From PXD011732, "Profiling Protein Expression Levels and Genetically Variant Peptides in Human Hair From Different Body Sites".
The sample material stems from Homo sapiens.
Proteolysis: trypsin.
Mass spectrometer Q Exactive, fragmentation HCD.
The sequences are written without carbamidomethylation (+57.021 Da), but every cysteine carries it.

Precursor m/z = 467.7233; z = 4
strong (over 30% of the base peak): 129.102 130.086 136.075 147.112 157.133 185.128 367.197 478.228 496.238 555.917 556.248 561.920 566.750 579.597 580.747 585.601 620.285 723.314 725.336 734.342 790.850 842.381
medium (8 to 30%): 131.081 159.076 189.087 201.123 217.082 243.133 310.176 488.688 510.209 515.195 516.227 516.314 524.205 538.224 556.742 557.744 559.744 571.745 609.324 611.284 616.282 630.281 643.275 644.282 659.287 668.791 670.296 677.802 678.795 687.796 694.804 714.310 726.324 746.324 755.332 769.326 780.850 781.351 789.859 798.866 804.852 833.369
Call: LASELDHVQEVLEGYK with a calcium ion in place of two protons (+37.947 Da); the site is not settled
How sure: 90%
Other candidates: none found
Neutral mass: 1866.864 Da
Annotation:
y1-H2O	129.10
y1-NH3	130.09
AS-CO internal	131.08
imm Y	136.08
y1	147.11
a2	157.13
AS internal	159.08
b2	185.13
SE-CO internal	189.09
SE internal	217.08
EL internal	243.13
y2	310.18
y3	367.20
y4-H2O	478.23
y4	496.24
y14³⁺	561.92
b10-H2O²⁺	571.75
b10²⁺	580.75
y15³⁺	585.60
y5	609.32
y10-H2O²⁺	611.28
y10²⁺	620.29
b11²⁺	630.28
y11-H2O²⁺	668.79
y11²⁺	677.80
y12-H2O²⁺	725.34
y12²⁺	734.34
y13-H2O²⁺	789.86
y13²⁺	798.87
y14-H2O²⁺	833.37
y14²⁺	842.38